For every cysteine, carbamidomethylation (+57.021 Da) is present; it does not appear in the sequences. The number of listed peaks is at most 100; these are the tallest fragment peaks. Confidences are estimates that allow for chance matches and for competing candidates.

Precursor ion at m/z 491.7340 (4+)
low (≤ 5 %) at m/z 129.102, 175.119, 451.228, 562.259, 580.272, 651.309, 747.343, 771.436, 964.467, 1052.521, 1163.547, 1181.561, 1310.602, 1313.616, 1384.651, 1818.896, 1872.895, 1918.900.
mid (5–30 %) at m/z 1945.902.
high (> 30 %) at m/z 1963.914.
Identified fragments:
175.119	y1
451.228	y3
651.309	y5
1313.616	b10
580.272	b9-NH3²⁺
1963.914	prec
Top candidate: LQHDCVLYFHEAFER (confidence 55%)
Precursor neutral mass: 1962.907 Da

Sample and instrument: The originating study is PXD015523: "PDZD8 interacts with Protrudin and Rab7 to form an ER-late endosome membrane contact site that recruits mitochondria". The sample material stems from Homo sapiens. Conditions of this sample: strain: HCT116; material: cells; treatment: DSP crosslinking; extract: immunoprecipitation, on-bead tryptic digest. Digestion enzyme: trypsin. Instrument of acquisition: Q Exactive Plus. Processing: isotope clusters collapsed and converted to charge 1; other peaks left as measured.